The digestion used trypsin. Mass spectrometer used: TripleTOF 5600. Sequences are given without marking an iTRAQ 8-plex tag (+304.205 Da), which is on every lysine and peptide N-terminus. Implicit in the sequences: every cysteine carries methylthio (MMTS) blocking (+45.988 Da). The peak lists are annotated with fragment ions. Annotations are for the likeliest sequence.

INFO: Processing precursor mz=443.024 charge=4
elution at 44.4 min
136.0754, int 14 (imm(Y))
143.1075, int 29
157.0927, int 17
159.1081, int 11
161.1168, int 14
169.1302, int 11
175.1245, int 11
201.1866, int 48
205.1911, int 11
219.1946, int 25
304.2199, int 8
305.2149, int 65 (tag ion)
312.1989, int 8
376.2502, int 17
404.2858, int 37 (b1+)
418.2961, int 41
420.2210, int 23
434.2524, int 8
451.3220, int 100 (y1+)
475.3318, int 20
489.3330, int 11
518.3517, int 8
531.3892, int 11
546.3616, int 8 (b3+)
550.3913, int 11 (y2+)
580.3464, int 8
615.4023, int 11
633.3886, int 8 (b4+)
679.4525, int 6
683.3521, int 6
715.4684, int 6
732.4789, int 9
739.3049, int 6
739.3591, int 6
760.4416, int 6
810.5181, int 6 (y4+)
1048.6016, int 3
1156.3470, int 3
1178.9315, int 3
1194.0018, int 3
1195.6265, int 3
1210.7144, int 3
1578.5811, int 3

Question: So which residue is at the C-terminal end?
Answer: Lysine, i.e. K.

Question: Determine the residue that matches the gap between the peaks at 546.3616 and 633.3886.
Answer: Observed 87.0270, residue mass 87.0320, matched to serine (S).

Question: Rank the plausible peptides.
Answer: VAASVLNPYVK
Est. probability: 99%

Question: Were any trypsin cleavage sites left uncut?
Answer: No missed sites.

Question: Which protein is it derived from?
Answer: ATP synthase peripheral stalk subunit OSCP, mitochondrial (ATP5PO, P48047), residues 74 to 84.